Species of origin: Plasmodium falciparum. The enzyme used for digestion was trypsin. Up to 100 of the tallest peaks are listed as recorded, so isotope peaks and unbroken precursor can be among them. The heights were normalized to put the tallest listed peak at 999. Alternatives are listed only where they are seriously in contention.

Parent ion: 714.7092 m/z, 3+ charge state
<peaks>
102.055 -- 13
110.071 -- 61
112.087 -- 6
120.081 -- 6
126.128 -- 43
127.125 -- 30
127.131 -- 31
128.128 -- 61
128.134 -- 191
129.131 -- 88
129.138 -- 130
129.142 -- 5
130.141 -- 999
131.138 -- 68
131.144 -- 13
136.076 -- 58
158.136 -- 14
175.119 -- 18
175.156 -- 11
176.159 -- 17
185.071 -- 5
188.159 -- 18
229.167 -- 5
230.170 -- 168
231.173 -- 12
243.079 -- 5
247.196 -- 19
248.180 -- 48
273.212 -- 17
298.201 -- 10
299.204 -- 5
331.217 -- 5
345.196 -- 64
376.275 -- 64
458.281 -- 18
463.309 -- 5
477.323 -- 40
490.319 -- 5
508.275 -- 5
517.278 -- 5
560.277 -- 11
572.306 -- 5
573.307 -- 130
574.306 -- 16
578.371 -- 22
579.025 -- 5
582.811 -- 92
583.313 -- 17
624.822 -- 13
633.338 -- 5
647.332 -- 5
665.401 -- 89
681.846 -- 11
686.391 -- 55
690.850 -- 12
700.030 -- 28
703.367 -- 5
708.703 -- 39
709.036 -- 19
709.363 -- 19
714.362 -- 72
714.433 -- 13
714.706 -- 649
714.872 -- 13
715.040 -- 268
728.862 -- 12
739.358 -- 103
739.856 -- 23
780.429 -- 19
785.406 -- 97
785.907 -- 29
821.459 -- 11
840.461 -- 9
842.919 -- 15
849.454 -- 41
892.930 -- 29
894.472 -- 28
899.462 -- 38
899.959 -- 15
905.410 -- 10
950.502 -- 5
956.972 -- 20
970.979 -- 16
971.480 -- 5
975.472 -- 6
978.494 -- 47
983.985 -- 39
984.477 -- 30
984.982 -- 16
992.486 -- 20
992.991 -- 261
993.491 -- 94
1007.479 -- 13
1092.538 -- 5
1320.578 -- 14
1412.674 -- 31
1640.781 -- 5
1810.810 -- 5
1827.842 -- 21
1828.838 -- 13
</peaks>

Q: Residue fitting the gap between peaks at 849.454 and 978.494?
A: Spacing 129.040 -> glutamate (E), residue mass 129.043.

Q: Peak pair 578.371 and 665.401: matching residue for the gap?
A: The observed gap, 87.030, agrees with the residue mass of serine (S), 87.032.

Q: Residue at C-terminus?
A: K, lysine.

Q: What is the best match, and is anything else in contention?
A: (+229.16)-DLDLYENRNDSTTK(+229.16), 0.99

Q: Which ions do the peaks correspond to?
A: [(376.275, "y1+"), (477.323, "y2+"), (578.371, "y3+"), (665.401, "y4+"), (780.429, "y5+"), (894.472, "y6+"), (582.811, "y8++"), (647.332, "y9++"), (728.862, "y10++"), (785.406, "y11++"), (842.919, "y12++"), (899.462, "y13++"), (345.196, "b1+"), (458.281, "b2+"), (573.307, "b3+"), (686.391, "b4+"), (849.454, "b5+"), (978.494, "b6+"), (1092.538, "b7+"), (624.822, "b8++"), (681.846, "b9++"), (739.358, "b10++"), (517.278, "y7-NH3++"), (821.459, "a5+"), (950.502, "a6+"), (708.703, "precursor-H2O+++"), (714.706, "precursor+++"), (102.055, "E immonium"), (112.087, "R-NH3 immonium"), (136.076, "Y immonium"), (230.170, "tag ion"), (126.128, "tag reporter"), (127.125, "tag reporter"), (127.131, "tag reporter"), (128.128, "tag reporter"), (128.134, "tag reporter"), (129.131, "tag reporter"), (129.138, "tag reporter"), (129.142, "tag reporter"), (130.141, "tag reporter"), (131.138, "tag reporter"), (131.144, "tag reporter"), (231.173, "tag ion isotope"), (574.306, "b3+ isotope"), (583.313, "y8++ isotope"), (709.036, "precursor-H2O+++ isotope"), (715.040, "precursor+++ isotope"), (739.856, "b10++ isotope"), (785.907, "y11++ isotope"), (899.959, "y13++ isotope")]

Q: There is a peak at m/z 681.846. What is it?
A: The signal at m/z 681.846 is annotated b9++: the first 9 residues (DLDLYENRN), charge 2+.

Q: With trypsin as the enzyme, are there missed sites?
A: 1 skipped, after R8.

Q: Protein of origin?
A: Erythrocyte binding protein (erythrocyte-binding protein, Q25842), residues 1298 to 1311; number of other genes with the same peptide: 1.

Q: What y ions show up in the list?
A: y1, y2, y3, y4, y5, y6, y8, y9, y10, y11, y12 and y13.